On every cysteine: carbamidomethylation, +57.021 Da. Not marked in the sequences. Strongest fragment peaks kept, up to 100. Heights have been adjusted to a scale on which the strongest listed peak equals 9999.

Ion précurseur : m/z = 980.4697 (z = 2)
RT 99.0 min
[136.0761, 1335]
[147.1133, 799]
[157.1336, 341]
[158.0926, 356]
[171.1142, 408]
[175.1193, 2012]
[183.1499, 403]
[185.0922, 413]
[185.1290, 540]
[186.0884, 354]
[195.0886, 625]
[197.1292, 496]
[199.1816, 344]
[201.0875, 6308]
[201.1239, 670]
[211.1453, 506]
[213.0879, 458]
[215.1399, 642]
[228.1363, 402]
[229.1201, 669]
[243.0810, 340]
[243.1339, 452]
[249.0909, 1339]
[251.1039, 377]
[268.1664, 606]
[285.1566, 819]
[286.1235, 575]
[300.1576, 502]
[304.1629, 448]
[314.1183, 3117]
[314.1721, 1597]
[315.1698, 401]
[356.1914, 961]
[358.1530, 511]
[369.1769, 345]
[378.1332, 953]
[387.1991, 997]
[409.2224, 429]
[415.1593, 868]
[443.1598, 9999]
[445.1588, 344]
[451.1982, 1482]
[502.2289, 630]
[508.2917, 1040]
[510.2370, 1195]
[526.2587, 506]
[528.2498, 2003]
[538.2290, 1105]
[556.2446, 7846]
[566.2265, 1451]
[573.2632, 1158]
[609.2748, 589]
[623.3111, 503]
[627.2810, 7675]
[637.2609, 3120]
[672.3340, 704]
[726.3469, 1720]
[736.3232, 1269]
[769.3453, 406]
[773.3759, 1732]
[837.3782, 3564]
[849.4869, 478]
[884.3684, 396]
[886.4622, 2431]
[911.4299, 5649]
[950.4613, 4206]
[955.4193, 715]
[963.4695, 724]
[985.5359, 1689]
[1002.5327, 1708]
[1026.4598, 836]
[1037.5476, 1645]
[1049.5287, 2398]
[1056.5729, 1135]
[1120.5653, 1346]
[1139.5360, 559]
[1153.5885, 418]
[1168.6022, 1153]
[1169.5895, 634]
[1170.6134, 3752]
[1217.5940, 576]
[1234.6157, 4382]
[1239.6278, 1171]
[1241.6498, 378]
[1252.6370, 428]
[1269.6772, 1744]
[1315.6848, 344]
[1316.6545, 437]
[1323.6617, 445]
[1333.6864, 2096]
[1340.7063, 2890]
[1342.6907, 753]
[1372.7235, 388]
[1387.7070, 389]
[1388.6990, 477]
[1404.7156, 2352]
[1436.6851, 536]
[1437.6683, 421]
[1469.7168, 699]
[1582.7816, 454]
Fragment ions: 175.1193 (y1), 409.2224 (y3), 508.2917 (y4), 623.3111 (y5), 849.4869 (y7), 1037.5476 (y9), 1168.6022 (y10), 1239.6278 (y11), 1469.7168 (y13), 1582.7816 (y14), 249.0909 (b2), 378.1332 (b3), 158.0926 (y1-NH3), 1323.6617 (y12-NH3), 726.3469 (y13-H2O 2+), 185.0922 (b2-CH4SO)
Candidate peptides:
1. M[Oxidation]TELETAMGMIIDVFSR, probability 0.90
Mods: oxidation on M1
Chemical formula: C83H138N20O28S3
Error: +4.9 ppm
Intensity explained: 11%
Bond coverage: 11 of 16
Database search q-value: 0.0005
Protein: Protein S100-P (S100P, P25815)
Location: 1-17
Protein's organism: Homo sapiens
Precursor neutral mass: 1958.925 Da
Order not fixed by the main ion series: M1-T2, E5-T6, G9-M10, F15-S16

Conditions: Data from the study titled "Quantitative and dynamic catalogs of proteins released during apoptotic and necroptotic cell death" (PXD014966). The sample derives from Homo sapiens. The study maps proteins released by human myeloid cells undergoing TNF-induced apoptosis or necroptosis using label-free proteomics in time-course experiments. These runs are total proteomes of cells treated with vehicle, a caspase inhibitor, or TNF plus a SMAC mimetic for 1 to 7 hours. Experimental condition: time: 3 h; method: label-free. Digestion: trypsin. Fragmentation | HCD.